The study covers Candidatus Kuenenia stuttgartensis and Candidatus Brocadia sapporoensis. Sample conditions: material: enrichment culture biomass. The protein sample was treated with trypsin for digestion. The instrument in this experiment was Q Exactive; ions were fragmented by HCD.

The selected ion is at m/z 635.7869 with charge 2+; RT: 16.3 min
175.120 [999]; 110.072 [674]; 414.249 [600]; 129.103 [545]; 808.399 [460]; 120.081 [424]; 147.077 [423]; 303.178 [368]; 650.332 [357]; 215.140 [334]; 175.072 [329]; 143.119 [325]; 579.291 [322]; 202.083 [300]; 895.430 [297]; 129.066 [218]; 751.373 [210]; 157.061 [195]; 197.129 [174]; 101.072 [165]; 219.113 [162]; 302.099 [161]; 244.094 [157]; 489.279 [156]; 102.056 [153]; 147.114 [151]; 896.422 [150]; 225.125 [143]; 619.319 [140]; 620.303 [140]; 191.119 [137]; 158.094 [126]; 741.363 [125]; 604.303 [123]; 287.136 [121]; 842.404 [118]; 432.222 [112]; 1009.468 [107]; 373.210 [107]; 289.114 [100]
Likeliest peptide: SSSNSGTAFQ[Deamidated]QR
Match confidence: 80%
Other possibilities: SSSNSGTAFQQ[Deamidated]R, probability 15%
The fragments leave the site open.
Observed mass: 1269.559 Da
Peak identities for the leading candidate: 101.072 immonium Q; 120.081 immonium F; 147.077 a2+; 157.061 b2-H2O+; 158.094 y1-NH3+; 175.072 b2+; 175.120 y1+; 191.119 internal AF-CO; 202.083 internal SN; 219.113 internal AF; 244.094 b3-H2O+; 289.114 internal SSN; 303.178 y2+; 432.222 y3+; 579.291 y4+; 650.332 y5+; 751.373 y6+; 808.399 y7+; 895.430 y8+; 1009.468 y9+